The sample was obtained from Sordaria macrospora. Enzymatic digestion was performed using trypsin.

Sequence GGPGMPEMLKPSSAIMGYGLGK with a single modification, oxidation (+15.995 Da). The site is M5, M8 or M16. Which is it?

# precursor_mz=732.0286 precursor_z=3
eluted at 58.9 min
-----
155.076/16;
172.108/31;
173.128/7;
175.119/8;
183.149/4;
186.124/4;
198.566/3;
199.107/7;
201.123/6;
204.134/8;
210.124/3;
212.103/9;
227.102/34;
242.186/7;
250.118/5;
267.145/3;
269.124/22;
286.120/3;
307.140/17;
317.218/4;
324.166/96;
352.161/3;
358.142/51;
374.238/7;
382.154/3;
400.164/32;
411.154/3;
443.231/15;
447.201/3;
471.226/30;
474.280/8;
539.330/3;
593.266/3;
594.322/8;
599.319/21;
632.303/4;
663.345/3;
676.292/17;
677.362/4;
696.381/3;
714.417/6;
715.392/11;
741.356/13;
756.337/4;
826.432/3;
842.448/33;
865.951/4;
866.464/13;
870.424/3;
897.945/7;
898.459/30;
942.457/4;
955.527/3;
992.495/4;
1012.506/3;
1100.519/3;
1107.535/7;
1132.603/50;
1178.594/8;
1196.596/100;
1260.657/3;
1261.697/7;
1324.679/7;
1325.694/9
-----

M16 accounts for y7 at 741.356, y12 at 1196.596 and y13 at 1324.679, which M8 cannot do. Placement on M16 fits b5 at 400.164, y7 at 741.356 and y12 at 1196.596; placement on M5 does not. Answer: M16 (GGPGMPEMLKPSSAIM[Oxidation]GYGLGK).

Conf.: 0.99
Interpreted peaks:
186.124	y2-18
204.134	y2
212.103	b3
269.124	b4
286.120	int PGM
317.218	y3
358.142	int MPE
374.238	y4
382.154	b5-18
400.164	b5
471.226	int PEML
594.322	y6
599.319	int PEMLK
677.362	y7-64
741.356	y7
1012.506	y10
1132.603	y12-64
1178.594	y12-18
1196.596	y12
1324.679	y13
1325.694	y13 M+1